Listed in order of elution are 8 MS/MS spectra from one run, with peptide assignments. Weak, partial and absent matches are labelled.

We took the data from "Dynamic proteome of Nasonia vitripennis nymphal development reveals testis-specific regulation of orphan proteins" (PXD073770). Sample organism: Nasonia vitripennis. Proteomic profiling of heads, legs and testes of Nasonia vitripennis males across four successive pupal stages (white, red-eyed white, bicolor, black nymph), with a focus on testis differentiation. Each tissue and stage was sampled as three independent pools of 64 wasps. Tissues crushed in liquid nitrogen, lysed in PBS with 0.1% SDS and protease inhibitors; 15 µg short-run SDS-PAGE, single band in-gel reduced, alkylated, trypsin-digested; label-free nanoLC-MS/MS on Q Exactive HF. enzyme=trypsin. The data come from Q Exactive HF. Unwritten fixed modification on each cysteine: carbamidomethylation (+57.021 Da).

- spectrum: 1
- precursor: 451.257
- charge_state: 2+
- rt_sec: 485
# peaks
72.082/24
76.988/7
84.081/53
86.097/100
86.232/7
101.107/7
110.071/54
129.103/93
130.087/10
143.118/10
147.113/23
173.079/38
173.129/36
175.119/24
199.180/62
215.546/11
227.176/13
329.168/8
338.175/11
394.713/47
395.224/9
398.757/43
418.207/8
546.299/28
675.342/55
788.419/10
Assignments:
175.12: y1
418.21: y3
546.30: y4
675.34: y5
338.18: y5^2
788.42: y6
394.71: y6^2
227.18: b2
329.17: y5-H2O^2
199.18: a2
84.08: Imm-K-NH3
86.10: Imm-L/I
101.11: Imm-K
Interpretation: ILEKNER, probability 90%
Formula: C38H68N12O13; Species: Nasonia vitripennis; Neutral mass: 900.499 Da; Residues the ladder does not order: N5-E6

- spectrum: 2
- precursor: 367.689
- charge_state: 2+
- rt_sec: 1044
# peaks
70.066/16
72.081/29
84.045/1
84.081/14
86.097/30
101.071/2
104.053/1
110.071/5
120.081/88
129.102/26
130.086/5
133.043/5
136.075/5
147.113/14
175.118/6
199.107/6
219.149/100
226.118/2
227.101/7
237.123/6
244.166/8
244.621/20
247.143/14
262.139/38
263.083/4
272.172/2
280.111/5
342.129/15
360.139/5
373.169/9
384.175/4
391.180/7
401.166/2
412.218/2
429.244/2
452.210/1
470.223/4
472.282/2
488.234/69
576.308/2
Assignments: none
Interpretation: no reliable match
Neutral mass: 733.363 Da

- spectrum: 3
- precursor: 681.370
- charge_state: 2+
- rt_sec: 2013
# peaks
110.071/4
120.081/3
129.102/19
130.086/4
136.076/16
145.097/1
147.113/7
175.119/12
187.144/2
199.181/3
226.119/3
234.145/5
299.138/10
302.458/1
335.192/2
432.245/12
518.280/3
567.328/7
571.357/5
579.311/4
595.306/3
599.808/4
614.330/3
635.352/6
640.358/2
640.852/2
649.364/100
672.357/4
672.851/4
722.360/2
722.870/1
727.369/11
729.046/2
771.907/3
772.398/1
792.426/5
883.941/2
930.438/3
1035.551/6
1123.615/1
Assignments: none
Interpretation: no peptide assigned
Neutral mass: 1360.725 Da

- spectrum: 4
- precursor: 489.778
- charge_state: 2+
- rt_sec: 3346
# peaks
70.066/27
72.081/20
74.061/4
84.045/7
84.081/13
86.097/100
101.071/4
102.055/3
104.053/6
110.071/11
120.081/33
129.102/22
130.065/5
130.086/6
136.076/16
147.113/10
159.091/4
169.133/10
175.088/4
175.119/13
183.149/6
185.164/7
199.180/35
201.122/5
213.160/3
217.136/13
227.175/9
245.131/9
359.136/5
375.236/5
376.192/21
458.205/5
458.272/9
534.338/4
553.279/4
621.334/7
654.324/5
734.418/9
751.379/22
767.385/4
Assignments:
175.12: y1
621.33: y5
734.42: y6
245.13: b2
217.14: a2
74.06: Imm-T
86.10: Imm-L/I
104.05: Imm-M
Interpretation: IMLTMITR, probability 40% or ILPTCVFK picked at isotope +1, probability 20%
The evidence is split between these peptides.
Neutral mass: 977.541 Da

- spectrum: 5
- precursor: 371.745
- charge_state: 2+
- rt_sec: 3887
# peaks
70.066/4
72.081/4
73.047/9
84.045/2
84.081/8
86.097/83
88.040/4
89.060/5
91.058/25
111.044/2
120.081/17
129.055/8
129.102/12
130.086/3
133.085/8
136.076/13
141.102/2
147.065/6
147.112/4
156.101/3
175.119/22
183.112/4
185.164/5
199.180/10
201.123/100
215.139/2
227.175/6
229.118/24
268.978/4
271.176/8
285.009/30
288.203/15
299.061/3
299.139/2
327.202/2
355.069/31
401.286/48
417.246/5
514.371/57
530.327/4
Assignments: none
Interpretation: no reliable match
Neutral mass: 741.475 Da

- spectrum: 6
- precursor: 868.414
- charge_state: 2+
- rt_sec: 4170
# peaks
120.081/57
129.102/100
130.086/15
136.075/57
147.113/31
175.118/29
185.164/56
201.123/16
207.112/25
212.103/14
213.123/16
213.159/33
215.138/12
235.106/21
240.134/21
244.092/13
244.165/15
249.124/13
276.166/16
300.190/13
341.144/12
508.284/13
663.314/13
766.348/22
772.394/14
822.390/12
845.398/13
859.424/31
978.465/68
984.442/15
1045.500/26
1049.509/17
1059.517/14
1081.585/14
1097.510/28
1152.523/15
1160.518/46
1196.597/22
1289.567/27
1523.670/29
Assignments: none
Interpretation: unknown
Neutral mass: 1734.813 Da

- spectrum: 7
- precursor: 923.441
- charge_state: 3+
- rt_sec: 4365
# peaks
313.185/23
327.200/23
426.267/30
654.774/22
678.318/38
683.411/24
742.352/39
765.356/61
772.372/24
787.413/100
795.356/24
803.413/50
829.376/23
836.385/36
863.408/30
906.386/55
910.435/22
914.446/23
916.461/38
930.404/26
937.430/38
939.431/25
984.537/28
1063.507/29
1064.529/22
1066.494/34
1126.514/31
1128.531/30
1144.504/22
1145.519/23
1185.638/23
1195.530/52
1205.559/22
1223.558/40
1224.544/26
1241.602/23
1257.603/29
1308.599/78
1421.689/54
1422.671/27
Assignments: none
Interpretation: no reliable match
Neutral mass: 2767.301 Da

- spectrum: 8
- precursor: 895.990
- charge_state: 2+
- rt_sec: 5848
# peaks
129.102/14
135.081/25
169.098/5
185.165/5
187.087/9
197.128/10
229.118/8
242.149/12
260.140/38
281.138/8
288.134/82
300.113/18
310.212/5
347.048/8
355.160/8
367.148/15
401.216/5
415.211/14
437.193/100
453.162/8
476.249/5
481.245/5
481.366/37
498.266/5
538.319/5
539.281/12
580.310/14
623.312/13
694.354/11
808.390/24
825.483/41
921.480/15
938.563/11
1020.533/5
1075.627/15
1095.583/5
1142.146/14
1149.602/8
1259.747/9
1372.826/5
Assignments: none
Interpretation: not identified
Neutral mass: 1789.965 Da
A peptide near this m/z would explain some peaks: TWLPAGEALLQMIAIHLPSPVVAQK (3+, m/z 895.17): b2 288.13, b3 401.22, y8 825.48, y9 938.56, y10 1075.63, y12 1259.75, y13 1372.83